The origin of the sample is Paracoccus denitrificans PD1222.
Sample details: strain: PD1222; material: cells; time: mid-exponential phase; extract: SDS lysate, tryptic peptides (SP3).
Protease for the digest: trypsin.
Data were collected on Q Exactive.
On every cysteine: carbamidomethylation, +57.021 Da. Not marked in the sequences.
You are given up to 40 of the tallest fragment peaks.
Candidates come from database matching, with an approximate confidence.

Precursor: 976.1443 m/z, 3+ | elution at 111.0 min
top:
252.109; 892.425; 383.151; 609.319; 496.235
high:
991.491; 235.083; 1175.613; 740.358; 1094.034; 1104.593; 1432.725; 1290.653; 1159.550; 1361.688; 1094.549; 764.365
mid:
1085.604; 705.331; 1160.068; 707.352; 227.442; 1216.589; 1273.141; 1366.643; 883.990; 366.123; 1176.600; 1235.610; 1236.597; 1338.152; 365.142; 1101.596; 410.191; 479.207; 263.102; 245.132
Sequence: NHMLIMPDADLDKAADALVGAGFGAAGER - 99%
Error: -0.1 ppm
Explained intensity: 83%
Cleavages seen: 14 of 28
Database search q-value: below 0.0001
Species: Paracoccus denitrificans
Observed mass: 2925.411 Da
Stretches of unproven order: N1-H2, P7-K13, G20-A21, F23-R29
Interpreted peaks:
m/z 707.35: y(7)
m/z 764.37: y(8)
m/z 892.43: y(10)
m/z 991.49: y(11)
m/z 1104.59: y(12)
m/z 1175.61: y(13)
m/z 1290.65: y(14)
m/z 1361.69: y(15)
m/z 1432.73: y(16)
m/z 1094.03: y(23)(2+)
m/z 1159.55: y(24)(2+)
m/z 1338.15: y(27)(2+)
m/z 252.11: b(2)
m/z 383.15: b(3)
m/z 496.24: b(4)
m/z 609.32: b(5)
m/z 740.36: b(6)
m/z 235.08: b(2)-NH3
m/z 365.14: b(3)-H2O
m/z 366.12: b(3)-NH3
m/z 479.21: b(4)-NH3
m/z 245.13: internal-ML